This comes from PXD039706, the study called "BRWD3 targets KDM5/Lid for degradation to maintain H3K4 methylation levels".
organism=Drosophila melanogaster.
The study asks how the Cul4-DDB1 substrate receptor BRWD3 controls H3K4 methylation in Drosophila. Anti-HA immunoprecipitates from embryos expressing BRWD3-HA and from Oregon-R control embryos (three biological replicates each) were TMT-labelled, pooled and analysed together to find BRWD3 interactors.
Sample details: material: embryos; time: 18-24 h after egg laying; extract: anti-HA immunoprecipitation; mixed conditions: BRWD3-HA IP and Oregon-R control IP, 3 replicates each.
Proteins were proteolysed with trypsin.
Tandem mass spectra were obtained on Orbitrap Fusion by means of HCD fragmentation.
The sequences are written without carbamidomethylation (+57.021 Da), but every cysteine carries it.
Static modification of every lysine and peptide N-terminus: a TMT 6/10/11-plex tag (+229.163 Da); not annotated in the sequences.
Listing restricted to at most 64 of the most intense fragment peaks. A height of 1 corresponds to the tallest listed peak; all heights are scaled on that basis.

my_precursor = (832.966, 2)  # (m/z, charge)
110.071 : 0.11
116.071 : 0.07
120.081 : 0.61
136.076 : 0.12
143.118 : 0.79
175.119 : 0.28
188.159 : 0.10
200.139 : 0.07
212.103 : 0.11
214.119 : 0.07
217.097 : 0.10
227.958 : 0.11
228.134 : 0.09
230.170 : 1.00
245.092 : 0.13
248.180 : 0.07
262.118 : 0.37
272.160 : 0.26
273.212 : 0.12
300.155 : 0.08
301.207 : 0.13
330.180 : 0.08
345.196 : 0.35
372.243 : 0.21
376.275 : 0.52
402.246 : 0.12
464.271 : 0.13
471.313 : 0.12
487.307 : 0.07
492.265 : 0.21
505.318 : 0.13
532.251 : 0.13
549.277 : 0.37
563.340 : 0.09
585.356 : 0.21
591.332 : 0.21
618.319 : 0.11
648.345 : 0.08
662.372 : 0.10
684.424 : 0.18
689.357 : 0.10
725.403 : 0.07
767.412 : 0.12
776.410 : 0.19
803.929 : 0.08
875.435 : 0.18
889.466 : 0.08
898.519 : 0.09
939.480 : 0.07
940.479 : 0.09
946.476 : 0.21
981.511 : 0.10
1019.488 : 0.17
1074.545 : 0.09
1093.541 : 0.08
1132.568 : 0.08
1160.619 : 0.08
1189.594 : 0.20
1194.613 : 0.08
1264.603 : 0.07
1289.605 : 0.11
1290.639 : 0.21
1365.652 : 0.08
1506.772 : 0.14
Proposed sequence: AAVNVVDFDEK
Confidence: very high
Molecular formula: C69[13C]8H123N15[15N]2O23
Intensity explained: 34%
Cleavages seen: 8 of 10
Protein match: Supernumerary limbs, isoform B (slmb, A0A0B4KHK1)
Species: Drosophila melanogaster
Neutral mass: 1663.917 Da
Stretches of unproven order: V6-D7, F8-D9
Annotated peaks: [(120.081, "F immonium"), (230.170, "cleaved tag"), (273.212, "a1"), (301.207, "b1"), (372.243, "b2"), (376.275, "y1"), (471.313, "b3"), (487.307, "y2-18"), (505.318, "y2"), (585.356, "b4"), (684.424, "b5"), (767.412, "y4"), (898.519, "b7"), (981.511, "y6"), (1160.619, "b9"), (1194.613, "y8")]